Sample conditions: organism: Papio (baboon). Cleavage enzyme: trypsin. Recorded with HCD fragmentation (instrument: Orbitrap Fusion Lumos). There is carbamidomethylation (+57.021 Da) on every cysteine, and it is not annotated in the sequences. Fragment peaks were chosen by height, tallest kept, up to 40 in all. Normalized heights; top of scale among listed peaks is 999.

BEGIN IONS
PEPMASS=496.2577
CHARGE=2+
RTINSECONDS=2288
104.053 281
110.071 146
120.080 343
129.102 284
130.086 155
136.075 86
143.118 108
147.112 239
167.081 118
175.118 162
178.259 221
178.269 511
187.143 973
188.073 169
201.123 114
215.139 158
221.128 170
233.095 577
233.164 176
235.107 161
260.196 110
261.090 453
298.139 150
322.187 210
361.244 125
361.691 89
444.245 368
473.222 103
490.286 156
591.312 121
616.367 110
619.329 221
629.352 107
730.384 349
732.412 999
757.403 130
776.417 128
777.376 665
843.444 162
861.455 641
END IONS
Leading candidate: TLDAFPAEK
Confidence: almost certain
Competing matches: none found
Modifications: none; Error: -1.4 ppm; Intensity explained: 33%; Cleavages seen: 4 of 8; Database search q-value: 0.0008; Residues the ladder does not order: T1-L2, D3-A4, P6-E8
Assignments: {"imm(F)": 120.080, "y1-H2O": 129.102, "y1-NH3": 130.086, "y1": 147.112, "a2": 187.143, "b2": 215.139, "int PAE": 298.139, "y4": 444.245, "y5": 591.312, "y7": 777.376}
Further peaks fit a co-eluting peptide: MELEETIK [z=2] - y2 260.196, b2 261.090, y3 361.244, y4 490.286, y5 619.329, y6 732.412, y7 861.455